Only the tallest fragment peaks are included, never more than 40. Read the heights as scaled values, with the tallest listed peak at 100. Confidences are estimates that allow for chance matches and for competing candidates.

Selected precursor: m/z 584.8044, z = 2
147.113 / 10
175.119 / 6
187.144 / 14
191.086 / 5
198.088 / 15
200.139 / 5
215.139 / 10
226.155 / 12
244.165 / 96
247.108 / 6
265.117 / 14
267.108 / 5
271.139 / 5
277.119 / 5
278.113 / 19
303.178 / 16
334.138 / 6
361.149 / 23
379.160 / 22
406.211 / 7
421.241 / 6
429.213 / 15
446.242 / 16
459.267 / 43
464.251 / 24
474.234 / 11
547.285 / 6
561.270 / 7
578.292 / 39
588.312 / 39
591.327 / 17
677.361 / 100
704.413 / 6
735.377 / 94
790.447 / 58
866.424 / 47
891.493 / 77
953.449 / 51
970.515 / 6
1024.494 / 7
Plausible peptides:
1. NYTLLEPYR: 0.95
PTMs: none
Precursor error: +1.6 ppm
Bonds covered: 4 of 8
Observed mass: 1167.594 Da
Labelled peaks: 175.12 y1, 677.36 y5, 790.45 y6, 891.49 y7, 278.11 b2, 379.16 b3, 361.15 b3-18, 474.23 b4-18
Probable co-eluting peptide: GSASMFEGVGAR (2+), giving 303.18 y3, 459.27 y5, 588.31 y6, 735.38 y7, 866.42 y8, 953.45 y9, 1024.49 y10

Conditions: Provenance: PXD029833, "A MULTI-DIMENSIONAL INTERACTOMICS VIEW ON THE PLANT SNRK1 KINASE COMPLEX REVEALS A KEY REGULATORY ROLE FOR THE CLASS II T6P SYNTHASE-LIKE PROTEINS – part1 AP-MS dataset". The sample is from Arabidopsis thaliana. Protease used: trypsin.